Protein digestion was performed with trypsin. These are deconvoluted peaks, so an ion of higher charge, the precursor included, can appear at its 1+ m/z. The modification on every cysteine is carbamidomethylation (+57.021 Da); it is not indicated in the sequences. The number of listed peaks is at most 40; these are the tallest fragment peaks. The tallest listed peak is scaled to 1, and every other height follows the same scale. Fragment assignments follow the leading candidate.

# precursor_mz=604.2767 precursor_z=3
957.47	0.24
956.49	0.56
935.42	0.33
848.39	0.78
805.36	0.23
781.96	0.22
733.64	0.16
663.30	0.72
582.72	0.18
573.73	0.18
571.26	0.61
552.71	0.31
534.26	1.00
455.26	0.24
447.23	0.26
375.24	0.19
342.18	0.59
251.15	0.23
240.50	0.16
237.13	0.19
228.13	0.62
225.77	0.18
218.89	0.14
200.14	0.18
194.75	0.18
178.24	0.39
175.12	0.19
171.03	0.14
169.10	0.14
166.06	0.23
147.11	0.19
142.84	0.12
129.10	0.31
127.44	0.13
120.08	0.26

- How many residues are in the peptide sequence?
  Number of residues: 17.

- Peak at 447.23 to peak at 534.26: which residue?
  Observed difference: 87.03. Matching residue: serine (S). Residue mass: 87.03.

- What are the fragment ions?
  175.12 y1 +R
447.23 y5
534.26 y6 +S
663.30 y7 +E
848.39 y9 +GQ
935.42 y10 +S
228.13 b2 +VQ
342.18 b3 +N
455.26 b4 +I
200.14 a2
120.08 Imm-F

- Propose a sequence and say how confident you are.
  VQNIFNCSGQESSAGGR
Reliability: firm, 99%

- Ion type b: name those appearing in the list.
  b2, b3 and b4.

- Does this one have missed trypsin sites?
  No.

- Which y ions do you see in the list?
  y1, y5, y6, y7, y9 and y10.

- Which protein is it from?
  Regulatory protein zeste (LOC113498421, A0A7E5W0Y7, Trichoplusia ni), residues 100 to 116.